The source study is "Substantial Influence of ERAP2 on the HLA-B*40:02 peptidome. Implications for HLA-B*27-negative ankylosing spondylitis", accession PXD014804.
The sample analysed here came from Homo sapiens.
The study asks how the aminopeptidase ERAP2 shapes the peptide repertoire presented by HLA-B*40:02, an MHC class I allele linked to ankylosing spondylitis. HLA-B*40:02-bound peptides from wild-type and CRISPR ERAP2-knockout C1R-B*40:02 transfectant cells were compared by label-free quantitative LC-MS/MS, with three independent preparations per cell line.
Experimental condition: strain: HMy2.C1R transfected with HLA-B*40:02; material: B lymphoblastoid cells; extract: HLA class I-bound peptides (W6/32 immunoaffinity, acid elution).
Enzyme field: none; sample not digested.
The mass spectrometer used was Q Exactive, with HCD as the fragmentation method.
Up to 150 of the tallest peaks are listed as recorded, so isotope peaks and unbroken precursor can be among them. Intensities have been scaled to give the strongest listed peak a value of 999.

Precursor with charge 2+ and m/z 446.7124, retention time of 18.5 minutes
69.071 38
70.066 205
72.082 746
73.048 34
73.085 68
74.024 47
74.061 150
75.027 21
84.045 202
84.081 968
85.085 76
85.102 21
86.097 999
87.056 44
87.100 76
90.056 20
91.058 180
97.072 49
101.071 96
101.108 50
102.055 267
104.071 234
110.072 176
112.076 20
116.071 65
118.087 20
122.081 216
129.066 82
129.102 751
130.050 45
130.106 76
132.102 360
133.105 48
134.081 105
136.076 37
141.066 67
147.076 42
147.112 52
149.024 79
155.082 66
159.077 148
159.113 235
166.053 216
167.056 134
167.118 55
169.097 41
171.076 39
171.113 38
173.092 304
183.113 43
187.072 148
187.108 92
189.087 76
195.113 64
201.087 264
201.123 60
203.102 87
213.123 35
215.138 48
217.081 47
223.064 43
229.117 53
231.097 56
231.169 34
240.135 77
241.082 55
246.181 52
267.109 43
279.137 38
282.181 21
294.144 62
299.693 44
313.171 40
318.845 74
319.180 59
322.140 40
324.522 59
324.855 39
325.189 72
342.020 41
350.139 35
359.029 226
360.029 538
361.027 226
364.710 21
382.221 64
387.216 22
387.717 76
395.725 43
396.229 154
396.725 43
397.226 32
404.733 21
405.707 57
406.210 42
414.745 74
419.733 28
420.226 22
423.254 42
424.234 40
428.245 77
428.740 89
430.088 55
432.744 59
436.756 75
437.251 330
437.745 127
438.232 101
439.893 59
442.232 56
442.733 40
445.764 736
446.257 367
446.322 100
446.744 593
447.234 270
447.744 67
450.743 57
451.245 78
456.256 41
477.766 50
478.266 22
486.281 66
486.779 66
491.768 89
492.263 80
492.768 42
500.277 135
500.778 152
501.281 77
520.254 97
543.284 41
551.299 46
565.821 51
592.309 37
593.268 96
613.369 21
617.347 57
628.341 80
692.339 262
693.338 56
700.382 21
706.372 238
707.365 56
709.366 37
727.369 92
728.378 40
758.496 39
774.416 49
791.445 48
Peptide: AEVRSPSM[+15.9949] [almost certain]
Chemical formula: C35H61N11O14S
Calculated monoisotopic mass: 891.4120 Da
Error: -2.0 ppm
Bond coverage: 5 of 7
Species: Homo sapiens
Residues the ladder does not order: A1-E2, P6-S7
Matched peaks: 70.066: imm(P); 72.082: imm(V); 73.085: imm(V) M+1; 84.045: imm(E-H2O); 102.055: imm(E); 166.053: y1; 173.092: a2; 189.087: y2-CH4SO; 201.087: b2; 350.139: y3; 456.256: b4; 543.284: b5; 593.268: y5; 628.341: y6-CH4SO; 692.339: y6; 693.338: y6 M+1; 709.366: b7-H2O; 727.369: b7; 728.378: b7 M+1